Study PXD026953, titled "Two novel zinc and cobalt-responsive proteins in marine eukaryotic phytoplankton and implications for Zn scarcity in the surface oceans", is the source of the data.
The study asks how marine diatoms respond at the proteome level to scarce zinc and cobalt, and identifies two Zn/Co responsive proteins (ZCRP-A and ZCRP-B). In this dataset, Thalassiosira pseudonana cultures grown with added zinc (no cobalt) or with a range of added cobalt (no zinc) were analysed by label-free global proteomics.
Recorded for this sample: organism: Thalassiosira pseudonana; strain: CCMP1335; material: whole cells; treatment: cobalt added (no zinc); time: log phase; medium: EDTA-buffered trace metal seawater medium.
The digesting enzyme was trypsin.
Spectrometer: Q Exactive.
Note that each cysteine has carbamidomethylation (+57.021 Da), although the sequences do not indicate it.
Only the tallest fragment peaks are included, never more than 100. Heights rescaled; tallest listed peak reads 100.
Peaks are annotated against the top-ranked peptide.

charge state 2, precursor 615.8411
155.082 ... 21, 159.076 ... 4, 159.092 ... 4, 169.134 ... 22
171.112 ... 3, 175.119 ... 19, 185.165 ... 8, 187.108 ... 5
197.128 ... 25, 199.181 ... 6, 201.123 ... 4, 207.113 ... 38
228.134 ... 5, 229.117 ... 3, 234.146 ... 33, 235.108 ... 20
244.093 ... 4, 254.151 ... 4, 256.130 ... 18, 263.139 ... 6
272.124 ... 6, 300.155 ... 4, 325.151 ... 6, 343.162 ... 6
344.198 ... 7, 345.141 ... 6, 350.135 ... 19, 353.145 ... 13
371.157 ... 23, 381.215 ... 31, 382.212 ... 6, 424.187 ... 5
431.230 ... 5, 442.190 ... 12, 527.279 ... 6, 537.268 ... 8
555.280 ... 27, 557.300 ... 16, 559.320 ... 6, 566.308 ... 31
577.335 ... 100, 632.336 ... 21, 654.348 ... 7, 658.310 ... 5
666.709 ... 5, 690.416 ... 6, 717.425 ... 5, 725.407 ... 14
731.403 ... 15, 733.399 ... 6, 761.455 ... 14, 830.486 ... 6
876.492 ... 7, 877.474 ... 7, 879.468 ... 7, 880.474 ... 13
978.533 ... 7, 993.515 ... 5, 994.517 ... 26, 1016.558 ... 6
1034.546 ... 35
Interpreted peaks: 234.146: y2+ | 381.215: y3+ | 577.335: y5+ | 690.416: y6+ | 761.455: y7+ | 876.492: y8+ | 1034.546: y10+ | 566.308: y11++ | 197.128: b2+ | 254.151: b3+ | 654.348: b7+ | 559.320: y5-H2O+ | 557.300: y11-H2O++ | 733.399: b8-H2O+ | 169.134: a2+ | 155.082: int PG | 159.076: int GT | 207.113: int FS-CO | 235.108: int FS | 256.130: int PGT | 300.155: int DAI | 344.198: int PVF | 345.141: int GTDA | 371.157: int PGTD | 431.230: int PVFS | 555.280: int PGTDAI
What it could be:
- VPGTDAIPVFSK (prob. 0.99)
Mods: none; Formula: C57H91N13O17; Calculated mass: 1229.6656 Da; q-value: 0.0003; Neutral mass: 1229.668 Da